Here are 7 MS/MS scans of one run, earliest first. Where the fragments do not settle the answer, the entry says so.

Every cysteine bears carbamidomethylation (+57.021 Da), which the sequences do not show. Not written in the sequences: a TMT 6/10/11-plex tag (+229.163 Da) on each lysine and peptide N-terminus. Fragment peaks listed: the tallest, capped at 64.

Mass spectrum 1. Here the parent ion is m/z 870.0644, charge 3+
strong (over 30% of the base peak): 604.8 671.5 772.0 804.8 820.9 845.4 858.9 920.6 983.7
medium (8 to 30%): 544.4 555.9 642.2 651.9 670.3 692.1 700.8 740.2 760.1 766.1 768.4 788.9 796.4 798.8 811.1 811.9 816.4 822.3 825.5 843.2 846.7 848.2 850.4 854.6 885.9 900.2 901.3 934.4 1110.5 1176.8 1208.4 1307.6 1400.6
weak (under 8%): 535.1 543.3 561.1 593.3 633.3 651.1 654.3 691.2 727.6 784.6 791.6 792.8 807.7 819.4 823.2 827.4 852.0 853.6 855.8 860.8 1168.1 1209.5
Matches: {"RSSQPS(+79.97)PT(+79.97)AVPASDS(+79.97)PPTK": "tentative", "RS(+79.97)SQPS(+79.97)PTAVPASDS(+79.97)PPTK": "speculative", "RSS(+79.97)QPS(+79.97)PTAVPASDS(+79.97)PPTK": "speculative"}
Localization is not certain.
Ion assignments for the first candidate:
  671.5 y4
  920.6 b15-H3PO4(2+)
  604.8 y9(2+)
  700.8 b10(2+) or b11-H3PO4(2+)
  1208.4 y9
  768.4 b5-NH3
  1400.6 b10
  555.9 y9-H3PO4(2+)
  692.1 b10-H2O(2+)
  854.6 b6-H3PO4
  934.4 b6-H2O
  885.9 b14(2+)
  1307.6 y10
  543.3 b3-NH3
  819.4 b13-H2O(2+)

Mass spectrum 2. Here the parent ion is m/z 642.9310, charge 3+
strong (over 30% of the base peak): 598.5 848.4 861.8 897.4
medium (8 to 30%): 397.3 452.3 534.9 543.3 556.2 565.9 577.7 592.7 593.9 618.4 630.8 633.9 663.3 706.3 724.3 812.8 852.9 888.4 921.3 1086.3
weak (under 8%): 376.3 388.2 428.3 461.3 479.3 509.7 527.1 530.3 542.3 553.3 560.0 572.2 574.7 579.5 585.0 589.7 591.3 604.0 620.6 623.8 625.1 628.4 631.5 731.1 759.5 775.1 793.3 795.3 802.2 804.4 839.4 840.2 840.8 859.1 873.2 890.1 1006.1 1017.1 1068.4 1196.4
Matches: {"VVDYSQFQES(+79.97)DDAD": "good"}
Ion assignments:
  897.4 b13(2+)
  598.5 b8(2+)
  848.4 b13-H3PO4(2+)
  861.8 b12(2+)
  921.3 b6
  706.3 b4
  534.9 b7(2+)
  812.8 b12-H3PO4(2+)
  663.3 b9(2+)
  397.3 b5(2+)
  888.4 b13-H2O(2+)
  852.9 b12-H2O(2+)
  543.3 b3
  428.3 b2
  793.3 b5
  1006.1 y8
  731.1 y6
  1068.4 b7
  859.1 y7
  804.4 b11(2+)
  1196.4 b8

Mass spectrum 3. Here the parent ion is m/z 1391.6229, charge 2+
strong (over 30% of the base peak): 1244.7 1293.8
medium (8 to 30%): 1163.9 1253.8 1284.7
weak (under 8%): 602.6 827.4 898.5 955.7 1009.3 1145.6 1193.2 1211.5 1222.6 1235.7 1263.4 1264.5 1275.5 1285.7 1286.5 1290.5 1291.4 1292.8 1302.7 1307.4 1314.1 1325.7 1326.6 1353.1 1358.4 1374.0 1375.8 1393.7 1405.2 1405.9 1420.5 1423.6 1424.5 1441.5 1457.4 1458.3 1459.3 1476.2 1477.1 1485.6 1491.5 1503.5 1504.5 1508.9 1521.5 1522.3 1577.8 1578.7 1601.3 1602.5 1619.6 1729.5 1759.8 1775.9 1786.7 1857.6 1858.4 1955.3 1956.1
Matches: {"RES(+79.97)ES(+79.97)ES(+79.97)DETPPAAPQLIK": "fair"}
Ion assignments:
  1163.9 y9
  827.4 y5
  1601.3 b10-H2O
  1291.4 b8-H3PO4
  1264.5 y10
  1521.5 b10-H3PO4
  898.5 y6
  1145.6 y9-H2O
  1375.8 y11-H2O
  1955.3 b14
  1009.3 b6-H3PO4
  1857.6 b14-H3PO4
  1522.3 b10-H3PO4+i
  1577.8 y13-H3PO4
  1858.4 b14-H3PO4+i
  1578.7 y13-H3PO4+i
  1956.1 b14+i

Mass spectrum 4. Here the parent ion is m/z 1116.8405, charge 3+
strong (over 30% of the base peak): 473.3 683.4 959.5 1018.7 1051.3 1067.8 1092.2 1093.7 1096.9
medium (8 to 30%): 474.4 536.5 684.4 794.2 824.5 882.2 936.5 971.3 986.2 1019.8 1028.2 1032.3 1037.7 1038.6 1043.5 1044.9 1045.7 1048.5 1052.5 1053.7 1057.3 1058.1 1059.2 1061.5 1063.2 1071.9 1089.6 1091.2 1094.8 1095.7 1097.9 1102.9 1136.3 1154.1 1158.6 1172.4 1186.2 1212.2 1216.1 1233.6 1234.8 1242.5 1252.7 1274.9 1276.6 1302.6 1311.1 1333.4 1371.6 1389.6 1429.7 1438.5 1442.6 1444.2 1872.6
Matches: {"EEEEDS(+79.97)TIEASDQVSDDTVEM(+15.99)PLPK as its M+1 isotope": "fair", "EEEEDST(+79.97)IEASDQVSDDTVEM(+15.99)PLPK as its M+1 isotope": "speculative"}
Localization is not certain.
Ion assignments for the first candidate:
  683.4 y4
  473.3 y2
  959.5 y6
  1096.9 b18-H3PO4(2+)
  1333.4 b21(2+)
  1371.6 b9
  1242.5 b8
  1037.7 b16(2+)
  1186.2 b19-H2O(2+)
  1442.6 b10
  1053.7 y17(2+)
  1389.6 y10 or b23-H3PO4(2+)
  1252.7 y21-H3PO4(2+)
  936.5 b14(2+)
  474.4 y2+i
  684.4 y4+i

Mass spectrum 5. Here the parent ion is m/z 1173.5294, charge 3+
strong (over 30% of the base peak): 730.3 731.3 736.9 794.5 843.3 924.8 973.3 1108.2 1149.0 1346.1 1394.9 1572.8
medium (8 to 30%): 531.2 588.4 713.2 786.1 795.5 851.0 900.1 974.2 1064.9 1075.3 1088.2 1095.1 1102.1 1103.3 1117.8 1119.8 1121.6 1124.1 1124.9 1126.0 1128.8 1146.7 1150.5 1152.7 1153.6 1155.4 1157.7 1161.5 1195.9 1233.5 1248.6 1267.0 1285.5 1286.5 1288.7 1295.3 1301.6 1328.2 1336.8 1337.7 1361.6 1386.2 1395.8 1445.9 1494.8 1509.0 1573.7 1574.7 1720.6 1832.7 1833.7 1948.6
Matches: {"EGDATKDS(+79.97)LDDLFPN(+0.98)EEEEDPSNGLSR": "fair", "EGDATKDS(+79.97)LDDLFPNEEEEDPSNGLSR as its M+1 isotope": "speculative"}
The 1 Da shift has two readings: isotope or deamidation.
Ion assignments for the first candidate:
  730.3 y7
  1346.1 b20-H3PO4(2+)
  1394.9 b20(2+)
  924.8 b13-H3PO4(2+)
  794.5 b11-H3PO4(2+)
  731.3 y7+i
  1572.8 b24(2+)
  736.9 b10-H3PO4(2+)
  843.3 b11(2+)
  973.3 b13(2+) or y23(3+)
  531.2 b3
  1445.9 y24-H3PO4(2+)
  1095.1 b16-H3PO4(2+)
  851.0 b12-H3PO4(2+)
  1833.7 y16
  786.1 b10(2+)
  1103.3 y10
  588.4 b7(2+)
  1337.7 b19(2+)
  1494.8 y24(2+)
  1386.2 b20-H2O(2+)
  900.1 b12(2+)
  1720.6 y15
  1288.7 b19-H3PO4(2+)
  1361.6 y12

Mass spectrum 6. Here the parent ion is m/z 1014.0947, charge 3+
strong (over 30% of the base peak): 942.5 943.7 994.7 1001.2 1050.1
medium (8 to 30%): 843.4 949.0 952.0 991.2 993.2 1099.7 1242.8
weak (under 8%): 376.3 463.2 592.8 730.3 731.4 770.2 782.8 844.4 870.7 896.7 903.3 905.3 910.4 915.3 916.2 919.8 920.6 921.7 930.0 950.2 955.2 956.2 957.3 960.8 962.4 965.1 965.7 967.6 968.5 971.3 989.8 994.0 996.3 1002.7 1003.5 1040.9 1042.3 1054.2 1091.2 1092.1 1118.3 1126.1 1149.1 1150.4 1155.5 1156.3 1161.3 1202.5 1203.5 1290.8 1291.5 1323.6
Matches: {"LNSSVLVPYGAES(+79.97)S(+79.97)EDS(+79.97)DEESK": "tentative", "LNSSVLVPYGAES(+79.97)S(+79.97)EDSDEES(+79.97)K": "speculative"}
Localization is not certain.
Ion assignments for the first candidate:
  1050.1 y15(2+)
  942.5 b7
  1001.2 y14(2+)
  952.0 y14-H3PO4(2+)
  1242.8 b10-NH3
  1099.7 y16(2+)
  993.2 y14-NH3(2+)
  843.4 b6
  919.8 y13(2+)
  463.2 y2
  844.4 b6+i
  1118.3 y7
  376.3 y1
  905.3 y6-H3PO4
  1202.5 b9

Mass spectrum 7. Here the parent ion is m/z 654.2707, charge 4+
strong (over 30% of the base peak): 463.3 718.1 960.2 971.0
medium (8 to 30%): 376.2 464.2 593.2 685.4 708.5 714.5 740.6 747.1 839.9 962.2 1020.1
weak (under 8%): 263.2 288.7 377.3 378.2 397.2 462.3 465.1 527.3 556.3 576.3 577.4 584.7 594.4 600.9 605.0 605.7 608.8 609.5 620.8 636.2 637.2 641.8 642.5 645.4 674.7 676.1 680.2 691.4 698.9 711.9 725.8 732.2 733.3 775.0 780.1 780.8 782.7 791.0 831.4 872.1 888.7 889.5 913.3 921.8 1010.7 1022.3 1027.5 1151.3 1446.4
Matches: {"S(+79.97)PVFS(+79.97)DEDS(+79.97)DLDFDISK": "firm"}
Ion assignments:
  463.3 y2
  971.0 b14-H3PO4(2+)
  376.2 y1
  1020.1 b14(2+)
  839.9 b12-H3PO4(2+)
  593.2 b3
  962.2 b13(2+)
  464.2 y2+i
  708.5 b9-H2O(2+)
  576.3 y3
  831.4 b11(2+)
  674.7 y9(2+)
  377.3 y1+i
  732.2 y10(2+)
  691.4 y4
  584.7 b8-H3PO4(2+)
  288.7 y3(2+)
  725.8 b10-H3PO4(2+)
  397.2 b1
  594.4 b3+i
  577.4 y3+i

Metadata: Derived from Homo sapiens. The digest was prepared with trypsin. The mass spectrometer used was Orbitrap Fusion Lumos, with CID as the fragmentation method. Expect fragment mass errors of up to 0.5 m/z.